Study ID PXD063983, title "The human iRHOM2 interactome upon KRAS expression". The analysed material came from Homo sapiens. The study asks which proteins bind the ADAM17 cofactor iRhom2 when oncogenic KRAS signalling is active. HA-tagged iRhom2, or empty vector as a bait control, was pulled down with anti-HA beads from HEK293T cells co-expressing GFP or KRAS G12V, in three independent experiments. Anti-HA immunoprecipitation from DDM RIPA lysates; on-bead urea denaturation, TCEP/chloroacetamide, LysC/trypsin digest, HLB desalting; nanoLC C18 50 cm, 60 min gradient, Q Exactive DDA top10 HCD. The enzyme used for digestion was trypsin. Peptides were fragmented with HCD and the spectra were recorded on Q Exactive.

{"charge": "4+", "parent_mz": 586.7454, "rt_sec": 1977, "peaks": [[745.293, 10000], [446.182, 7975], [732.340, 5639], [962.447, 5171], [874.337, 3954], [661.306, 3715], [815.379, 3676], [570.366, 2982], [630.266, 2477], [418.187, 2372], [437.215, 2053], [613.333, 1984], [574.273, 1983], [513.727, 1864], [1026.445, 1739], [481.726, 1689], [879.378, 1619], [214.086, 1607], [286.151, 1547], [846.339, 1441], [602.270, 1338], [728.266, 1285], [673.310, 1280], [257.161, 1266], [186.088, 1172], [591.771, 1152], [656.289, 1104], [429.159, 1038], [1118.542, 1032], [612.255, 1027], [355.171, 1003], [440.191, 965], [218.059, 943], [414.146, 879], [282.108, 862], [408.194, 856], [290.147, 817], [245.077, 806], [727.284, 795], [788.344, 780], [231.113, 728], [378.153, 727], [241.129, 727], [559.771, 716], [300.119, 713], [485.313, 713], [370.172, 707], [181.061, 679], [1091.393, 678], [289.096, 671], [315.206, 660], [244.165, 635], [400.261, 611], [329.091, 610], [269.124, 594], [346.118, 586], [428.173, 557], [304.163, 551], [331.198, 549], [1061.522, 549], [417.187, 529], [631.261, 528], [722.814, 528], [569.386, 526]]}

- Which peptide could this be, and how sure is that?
  REC(+57.02)PSDEC(+57.02)GAGVFM(+15.99)ASHFDR (99%)

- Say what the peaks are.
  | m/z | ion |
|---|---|
| 745.293 | b6 |
| 446.182 | b3 |
| 732.340 | y6 |
| 962.447 | y8-CH4SO |
| 874.337 | b7 |
| 661.306 | y5 |
| 815.379 | y7-CH4SO |
| 630.266 | b5 |
| 418.187 | a3 |
| 437.215 | y3 |
| 574.273 | y4 |
| 513.727 | y8²⁺ |
| 1026.445 | y8 |
| 481.726 | y8-CH4SO²⁺ |
| 879.378 | y7 |
| 286.151 | b2 |
| 846.339 | a7 |
| 602.270 | a5 |
| 728.266 | b6-NH3 |
| 186.088 | int(GAG) |
| 591.771 | y10²⁺ |
| 429.159 | b3-NH3 |
| 1118.542 | y10-CH4SO |
| 612.255 | b5-H2O |
| 440.191 | y7²⁺ |
| 218.059 | int(C(+57.02)G) |
| 282.108 | int(PSD-H2O) |
| 408.194 | y7-CH4SO²⁺ |
| 290.147 | y2 |
| 245.077 | int(DE) |
| 727.284 | b6-H2O |
| 559.771 | y10-CH4SO²⁺ |
| 300.119 | int(PSD) |
| 1091.393 | b9 |
| 289.096 | int(C(+57.02)GA) |
| 269.124 | b2-NH3 |
| 346.118 | int(C(+57.02)GAG) |
| 428.173 | b3-H2O |
| 1061.522 | y9-CH4SO |

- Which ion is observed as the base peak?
  The signal at m/z 745.293 is annotated b6: the first 6 residues (RECPSD), charge 1+.

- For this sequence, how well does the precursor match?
  From the calculated m/z, 586.7439, an error of +2.5 ppm follows.